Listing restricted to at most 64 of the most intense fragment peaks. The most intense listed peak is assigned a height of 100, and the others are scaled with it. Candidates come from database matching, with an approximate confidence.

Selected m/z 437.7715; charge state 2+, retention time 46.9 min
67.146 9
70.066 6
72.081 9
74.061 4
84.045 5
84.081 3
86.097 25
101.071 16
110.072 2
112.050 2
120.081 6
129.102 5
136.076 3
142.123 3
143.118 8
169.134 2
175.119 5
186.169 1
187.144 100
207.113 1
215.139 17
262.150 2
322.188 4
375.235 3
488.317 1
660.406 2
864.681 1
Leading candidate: TLATILSR (confident)
Elemental formula: C38H71N11O12 | Monoisotopic mass: 873.5284 Da | Precursor mass error: +0.1 ppm | Intensity explained: 65% | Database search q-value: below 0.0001 | Order not shown by the fragments: T1-L2, A3-T4
Matched peaks:
175.119,y1
262.150,y2
375.235,y3
488.317,y4
660.406,y6
215.139,b2
74.061,a1
187.144,a2
86.097,immonium L/I

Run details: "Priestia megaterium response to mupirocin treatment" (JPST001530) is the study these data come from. Sample from Priestia megaterium NBRC 15308 = ATCC 14581. The proteins were cleaved with trypsin. For these measurements the instrument was Q Exactive.